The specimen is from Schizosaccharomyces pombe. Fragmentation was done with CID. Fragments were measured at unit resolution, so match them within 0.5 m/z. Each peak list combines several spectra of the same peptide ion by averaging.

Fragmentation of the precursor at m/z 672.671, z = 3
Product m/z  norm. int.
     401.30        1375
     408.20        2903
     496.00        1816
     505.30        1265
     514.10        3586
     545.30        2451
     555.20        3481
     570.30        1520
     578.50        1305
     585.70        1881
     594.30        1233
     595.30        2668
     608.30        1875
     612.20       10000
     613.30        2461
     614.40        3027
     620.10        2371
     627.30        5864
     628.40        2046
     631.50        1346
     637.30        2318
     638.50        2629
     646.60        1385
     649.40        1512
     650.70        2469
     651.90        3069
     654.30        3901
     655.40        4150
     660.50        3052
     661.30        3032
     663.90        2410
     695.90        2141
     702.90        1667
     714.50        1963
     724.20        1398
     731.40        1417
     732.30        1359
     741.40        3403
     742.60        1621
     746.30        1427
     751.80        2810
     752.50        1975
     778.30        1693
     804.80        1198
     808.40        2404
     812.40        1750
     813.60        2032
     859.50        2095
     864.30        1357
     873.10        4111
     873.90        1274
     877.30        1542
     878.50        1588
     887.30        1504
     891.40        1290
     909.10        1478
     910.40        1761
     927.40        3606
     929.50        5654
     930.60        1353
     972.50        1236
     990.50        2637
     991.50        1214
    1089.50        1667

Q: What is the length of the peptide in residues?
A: It has 18 residues.

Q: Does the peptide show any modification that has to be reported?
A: The answer is yes: oxidation on M16.

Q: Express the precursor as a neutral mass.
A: 2014.991 Da, the result of (m/z minus 1.00728) times 3.

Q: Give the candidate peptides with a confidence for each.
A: SAIEILSYLVDAEGFM[Oxidation]NK
Match probability: 0.99

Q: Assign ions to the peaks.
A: y(3) 408.20, b(9)(2+) 496.00, y(9)(2+) or b(5) 514.10, b(10)(2+) 545.30, y(4) 555.20, y(10)(2+) 570.30, y(5) 612.20, y(5) 13C 613.30, b(6) 627.30, b(6) 13C 628.40, b(12)(2+) 638.50, y(11)(2+) 651.90, b(13)(2+) 702.90, y(6)-17 724.20, b(14)(2+) 731.40, y(6) 741.40, y(6) 13C 742.60, y(13)(2+) 751.80, b(15)(2+) 804.80, y(14)(2+) 808.40, y(7) 812.40, y(15)(2+) 873.10, b(16)(2+) 878.50, y(8) 927.40, y(16)(2+) 929.50, b(9)-18 972.50, b(9) 990.50, b(9) 13C 991.50, b(10) 1089.50

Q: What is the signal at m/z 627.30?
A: m/z 627.30 represents b(6), namely the first 6 residues (SAIEIL), charge 1+.

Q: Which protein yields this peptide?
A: Nucleoporin nup186 (nup186, P78847), residues 937 to 954.

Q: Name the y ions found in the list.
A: y3, y4, y5, y6, y7, y8, y10, y11, y13, y14, y15 and y16.